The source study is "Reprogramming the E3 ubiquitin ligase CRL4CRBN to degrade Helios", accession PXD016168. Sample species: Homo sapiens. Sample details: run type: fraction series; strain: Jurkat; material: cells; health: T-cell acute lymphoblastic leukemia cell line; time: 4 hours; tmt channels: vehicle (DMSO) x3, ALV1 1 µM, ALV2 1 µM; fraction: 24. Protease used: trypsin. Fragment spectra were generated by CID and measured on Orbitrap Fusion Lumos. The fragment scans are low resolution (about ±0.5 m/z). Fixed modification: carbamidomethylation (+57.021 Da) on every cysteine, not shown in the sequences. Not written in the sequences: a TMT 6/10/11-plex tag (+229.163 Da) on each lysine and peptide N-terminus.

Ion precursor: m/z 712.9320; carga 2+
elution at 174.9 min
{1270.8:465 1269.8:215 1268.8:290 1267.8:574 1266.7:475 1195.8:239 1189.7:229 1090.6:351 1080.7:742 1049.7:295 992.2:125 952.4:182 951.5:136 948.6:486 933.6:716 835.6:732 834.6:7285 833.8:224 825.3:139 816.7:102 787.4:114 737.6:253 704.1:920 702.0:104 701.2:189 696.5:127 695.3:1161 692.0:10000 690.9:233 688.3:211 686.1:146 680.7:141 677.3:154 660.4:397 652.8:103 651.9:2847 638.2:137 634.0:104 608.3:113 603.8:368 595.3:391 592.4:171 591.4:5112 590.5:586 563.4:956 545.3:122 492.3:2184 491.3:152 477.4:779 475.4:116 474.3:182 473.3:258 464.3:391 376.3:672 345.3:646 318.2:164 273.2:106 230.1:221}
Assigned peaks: 345.3 [b1]; 376.3 [y1]; 464.3 [a2]; 477.4 [y2]; 492.3 [b2]; 563.4 [a3]; 590.5 [y3]; 591.4 [b3]; 592.4 [b3 M+1]; 660.4 [a4]; 688.3 [b4]; 704.1 [prec-H2O++]; 737.6 [y4]; 834.6 [y5]; 933.6 [y6]; 948.6 [b6]; 1049.7 [b7]; 1080.7 [y7]
Assignment: DFVPFITK (very strong, 99%)
PTMs: only the fixed ones; Precursor error: +1.0 ppm; Intensity explained: 51%; Cleavages seen: 7 of 7; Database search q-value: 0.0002